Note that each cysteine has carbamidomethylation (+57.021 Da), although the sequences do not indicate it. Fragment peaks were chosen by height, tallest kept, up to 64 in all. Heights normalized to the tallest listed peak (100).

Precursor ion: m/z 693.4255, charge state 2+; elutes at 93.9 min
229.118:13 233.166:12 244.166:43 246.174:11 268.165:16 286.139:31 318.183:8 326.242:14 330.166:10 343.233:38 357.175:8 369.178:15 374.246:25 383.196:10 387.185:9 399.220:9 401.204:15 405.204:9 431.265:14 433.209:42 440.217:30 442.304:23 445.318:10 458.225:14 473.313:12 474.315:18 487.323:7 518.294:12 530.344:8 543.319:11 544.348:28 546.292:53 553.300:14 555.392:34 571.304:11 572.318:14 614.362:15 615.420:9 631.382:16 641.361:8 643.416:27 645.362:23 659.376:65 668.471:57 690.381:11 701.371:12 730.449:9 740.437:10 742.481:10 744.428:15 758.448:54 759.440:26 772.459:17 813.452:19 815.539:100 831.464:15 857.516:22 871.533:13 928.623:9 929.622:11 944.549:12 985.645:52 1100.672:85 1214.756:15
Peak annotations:
244.166: y_2 +PK
343.233: y_3 +V
442.304: y_4 +V
555.392: y_5 +L
668.471: y_6 +L
815.539: y_7 +F
928.623: y_8 +L
985.645: y_9 +G
1100.672: y_10 +D
401.204: b_4
458.225: b_5 +G
571.304: b_6 +L
831.464: b_8 +FL
944.549: b_9 +L
268.165: b_3-H2O
383.196: b_4-H2O
440.217: b_5-H2O
553.300: b_6-H2O
813.452: b_8-H2O
229.118: internal ID
286.139: internal IDG
318.183: internal GLF
326.242: internal LLV
330.166: internal TID
374.246: internal LFL
387.185: internal TIDG
431.265: internal GLFL
433.209: internal DGLF
473.313: internal FLLV
Possible sequences:
  ATIDGLFLLVVPK (prob. 0.99)
Elemental formula: C67H112N14O17
Theoretical neutral mass: 1384.8330 Da
Precursor mass error: +2.5 ppm
Explained intensity: 56%
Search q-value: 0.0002
Precursor neutral mass: 1384.836 Da

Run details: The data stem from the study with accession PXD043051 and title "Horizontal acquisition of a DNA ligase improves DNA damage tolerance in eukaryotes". Taxonomy: Adineta vaga. Sample conditions: material: whole animal soluble protein extract. The digestion used trypsin. The spectra were recorded on timsTOF Pro.